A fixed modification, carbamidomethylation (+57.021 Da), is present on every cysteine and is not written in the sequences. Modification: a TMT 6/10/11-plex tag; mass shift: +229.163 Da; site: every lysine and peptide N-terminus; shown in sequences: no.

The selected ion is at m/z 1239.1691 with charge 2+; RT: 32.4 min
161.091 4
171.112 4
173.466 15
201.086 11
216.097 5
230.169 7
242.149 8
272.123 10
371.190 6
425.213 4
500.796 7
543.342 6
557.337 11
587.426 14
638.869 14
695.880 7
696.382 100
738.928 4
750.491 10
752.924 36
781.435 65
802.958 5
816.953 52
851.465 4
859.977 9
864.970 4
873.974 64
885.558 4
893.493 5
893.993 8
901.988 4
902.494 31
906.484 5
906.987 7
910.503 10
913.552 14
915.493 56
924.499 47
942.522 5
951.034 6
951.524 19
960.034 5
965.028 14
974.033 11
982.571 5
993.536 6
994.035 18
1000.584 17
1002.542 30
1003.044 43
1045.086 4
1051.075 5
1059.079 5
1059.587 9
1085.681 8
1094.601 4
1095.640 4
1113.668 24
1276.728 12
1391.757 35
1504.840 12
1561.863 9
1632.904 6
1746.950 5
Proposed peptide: KYYSIYDLGANTVGLAEAA
Estimated confidence: firm, 99%
Chemical formula: C108[13C]8H179N23[15N]2O34 | Mass error: -0.8 ppm | Intensity explained: 65% | Bond coverage: 17 of 18 | Source protein: Aspartic-type endopeptidase-like protein (CTHT_0016370, G0S288) | Taxon: Chaetomium thermophilum | Measured neutral mass: 2476.324 Da | Residues the ladder does not order: none
Ions assigned: 161.091 is y2; 587.426 is b1; 750.491 is b2; 913.552 is b3; 1000.584 is b4; 1113.668 is b5; 1276.728 is b6; 1391.757 is b7; 1504.840 is b8; 1561.863 is b9; 781.435 is b9 2+; 1632.904 is b10; 816.953 is b10 2+; 1746.950 is b11; 873.974 is b11 2+; 924.499 is b12 2+; 974.033 is b13 2+; 1002.542 is b14 2+; 1059.079 is b15 2+; 1094.601 is b16 2+; 272.123 is y3-H2O; 982.571 is b4-H2O; 864.970 is b11-H2O 2+; 915.493 is b12-H2O 2+; 965.028 is b13-H2O 2+; 993.536 is b14-H2O 2+; 994.035 is b14-NH3 2+; 885.558 is a3; 171.112 is internal LG; 201.086 is internal AE; 216.097 is internal NT; 242.149 is internal LGA; 371.190 is internal GLAE; 230.169 is cleaved tag; 1003.044 is b14 2+ isotope; 1059.587 is b15 2+ isotope

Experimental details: The sample was prepared from Thermochaetoides thermophila. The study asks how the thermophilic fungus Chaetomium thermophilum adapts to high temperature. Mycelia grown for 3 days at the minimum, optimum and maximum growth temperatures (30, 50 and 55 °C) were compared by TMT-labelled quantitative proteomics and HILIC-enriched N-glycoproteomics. Experimental condition: strain: CGMCC 3.17990; material: mycelium; medium: CCM medium; time: 3 days growth; temperature: 30, 50 and 55 °C mixed in one TMT set; fraction: 10. The protease here was trypsin. Acquired on Q Exactive Plus with HCD.